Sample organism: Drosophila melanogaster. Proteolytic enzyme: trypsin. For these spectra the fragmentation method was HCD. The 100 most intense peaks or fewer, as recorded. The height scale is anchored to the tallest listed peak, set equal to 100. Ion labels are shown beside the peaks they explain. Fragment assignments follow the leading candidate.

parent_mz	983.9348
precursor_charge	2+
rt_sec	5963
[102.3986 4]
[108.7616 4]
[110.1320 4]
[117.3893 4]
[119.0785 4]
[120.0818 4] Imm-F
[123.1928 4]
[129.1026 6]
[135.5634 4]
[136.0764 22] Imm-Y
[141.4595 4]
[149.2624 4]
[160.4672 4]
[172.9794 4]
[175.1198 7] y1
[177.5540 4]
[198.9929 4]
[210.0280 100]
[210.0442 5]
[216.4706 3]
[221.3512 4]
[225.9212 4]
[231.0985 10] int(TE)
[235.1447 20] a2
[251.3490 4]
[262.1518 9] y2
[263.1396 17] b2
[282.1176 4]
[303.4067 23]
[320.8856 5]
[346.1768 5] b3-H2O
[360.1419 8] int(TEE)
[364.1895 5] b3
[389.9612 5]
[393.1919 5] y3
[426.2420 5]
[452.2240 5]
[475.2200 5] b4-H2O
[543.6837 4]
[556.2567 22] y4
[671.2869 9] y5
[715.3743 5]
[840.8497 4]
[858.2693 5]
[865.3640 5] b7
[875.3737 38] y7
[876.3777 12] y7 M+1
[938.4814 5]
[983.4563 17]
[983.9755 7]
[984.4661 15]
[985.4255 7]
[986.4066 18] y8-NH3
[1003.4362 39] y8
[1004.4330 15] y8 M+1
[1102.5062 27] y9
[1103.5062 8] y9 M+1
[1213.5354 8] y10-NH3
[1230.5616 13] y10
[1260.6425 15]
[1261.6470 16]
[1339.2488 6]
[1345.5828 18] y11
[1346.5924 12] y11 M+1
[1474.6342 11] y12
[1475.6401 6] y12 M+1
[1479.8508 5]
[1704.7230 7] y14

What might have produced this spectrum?
VYTEEDQVQGFDYMSR - 99%

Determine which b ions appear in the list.
b2, b3 and b7.